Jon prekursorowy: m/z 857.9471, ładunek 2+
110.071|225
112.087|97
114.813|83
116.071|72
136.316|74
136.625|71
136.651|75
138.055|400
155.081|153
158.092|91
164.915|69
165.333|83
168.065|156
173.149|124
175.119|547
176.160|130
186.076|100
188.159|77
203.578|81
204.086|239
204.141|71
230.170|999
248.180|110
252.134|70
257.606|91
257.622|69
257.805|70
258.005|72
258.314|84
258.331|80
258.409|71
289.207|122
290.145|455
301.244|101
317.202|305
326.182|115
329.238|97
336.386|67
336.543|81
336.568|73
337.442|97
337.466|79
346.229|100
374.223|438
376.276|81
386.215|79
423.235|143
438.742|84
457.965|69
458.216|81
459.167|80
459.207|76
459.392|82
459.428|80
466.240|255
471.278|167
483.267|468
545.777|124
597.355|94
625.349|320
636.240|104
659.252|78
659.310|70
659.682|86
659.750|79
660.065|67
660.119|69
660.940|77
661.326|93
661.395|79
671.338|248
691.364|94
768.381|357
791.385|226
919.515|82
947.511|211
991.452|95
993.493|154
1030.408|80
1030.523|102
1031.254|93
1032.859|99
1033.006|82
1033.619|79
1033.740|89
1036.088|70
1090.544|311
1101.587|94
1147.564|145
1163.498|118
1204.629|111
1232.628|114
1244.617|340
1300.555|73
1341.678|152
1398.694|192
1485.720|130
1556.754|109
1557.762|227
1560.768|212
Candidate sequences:
1. (tmt)-SGPPGPPGAPGMPPGGR - 99%
Modifications: a TMT 6/10/11-plex tag on the N-terminus
Monoisotopic mass: 1713.8824 Da
Mass error: -1.6 ppm
Share of listed intensity explained: 45%
Bonds covered: 11 of 16
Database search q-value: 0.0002
From protein: Far upstream element-binding protein 2 (Khsrp, Q3U0V1)
Residues: 396-412
Species: Mus musculus
Precursor neutral mass: 1713.880 Da
Fragment ions:
- tag ion, 230.170
- y_1+, 175.119
- y_5+, 483.267
- b_2+, 374.223
- y_8+, 768.381
- y_14+, 1244.617
- b_5+, 625.349
- y_12+, 1090.544
- b_1+, 317.202
- y_5-NH3+, 466.240
- b_9+, 947.511
- y_16+, 1398.694
- b_3+, 471.278
- y_11+, 993.493
- y_15+, 1341.678
- y_13+, 1147.564
- y_12++, 545.777
- a_1+, 289.207
- b_12+, 1232.628
- a_12+, 1204.629
- a_2+, 346.229
- Imm-R-NH3, 112.087
- a_5+, 597.355
- b_11+, 1101.587
- y_1-NH3+, 158.092
- a_9+, 919.515
- y_4+, 386.215
- GPP internal, 252.134

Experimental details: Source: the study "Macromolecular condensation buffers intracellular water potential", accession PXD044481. The biological source of the sample is Mus musculus. Primary mouse lung fibroblasts were adapted for two weeks to different temperatures and medium osmolarities to study proteome and phosphoproteome adaptation to changes in water potential. Ten samples (five conditions in duplicate) were TMT-labelled, pooled and fractionated. Sample conditions: material: primary lung fibroblasts; tmt channels: control, hypoosmotic, hyperosmotic, low temperature, high temperature (duplicates) mixed in one run. Protein cleavage by trypsin. The fragmentation method was HCD, and the measurements were made on Q Exactive.